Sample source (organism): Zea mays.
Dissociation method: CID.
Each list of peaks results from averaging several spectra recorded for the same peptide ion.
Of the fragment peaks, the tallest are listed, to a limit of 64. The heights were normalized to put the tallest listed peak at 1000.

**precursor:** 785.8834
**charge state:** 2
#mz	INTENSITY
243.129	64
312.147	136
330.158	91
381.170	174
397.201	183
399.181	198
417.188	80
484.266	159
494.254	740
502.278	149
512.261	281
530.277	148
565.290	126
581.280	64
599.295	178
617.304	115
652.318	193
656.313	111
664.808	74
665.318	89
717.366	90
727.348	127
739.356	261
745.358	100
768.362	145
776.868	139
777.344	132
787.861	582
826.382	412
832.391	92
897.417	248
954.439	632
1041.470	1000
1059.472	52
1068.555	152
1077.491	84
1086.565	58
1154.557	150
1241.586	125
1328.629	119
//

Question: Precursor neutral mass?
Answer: 1569.752 Da = 2 × (m/z − 1.00728).

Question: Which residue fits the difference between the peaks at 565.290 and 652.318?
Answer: The interval measures 87.028 and matches serine (S), residue mass 87.032.

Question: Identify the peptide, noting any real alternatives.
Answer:
  ELSSLSGASSSAPYSK, 99%

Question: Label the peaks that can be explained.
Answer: [(1041.47, "y11"), (494.25, "y4"), (954.44, "y10"), (826.38, "y8"), (512.26, "b5-H2O"), (739.36, "y7"), (897.42, "y9"), (399.18, "b4-H2O"), (652.32, "y6"), (397.20, "y3"), (599.30, "b6-H2O"), (1154.56, "y12"), (502.28, "a5"), (530.28, "b5"), (776.87, "precursor-H2O 2+"), (312.15, "b3-H2O"), (727.35, "b8-H2O"), (565.29, "y5"), (1241.59, "y13"), (1328.63, "y14"), (617.30, "b6"), (656.31, "b7-H2O"), (745.36, "b8"), (832.39, "b9"), (330.16, "b3"), (717.37, "a8"), (665.32, "y14 2+ M+1"), (1077.49, "b12"), (417.19, "b4"), (664.81, "y14 2+"), (243.13, "b2"), (1059.47, "b12-H2O")]

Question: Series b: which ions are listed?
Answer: b2, b3, b4, b5, b6, b8, b9 and b12.

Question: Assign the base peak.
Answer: m/z 1041.470 corresponds to y11, i.e. the last 11 residues (SGASSSAPYSK), charge 1+.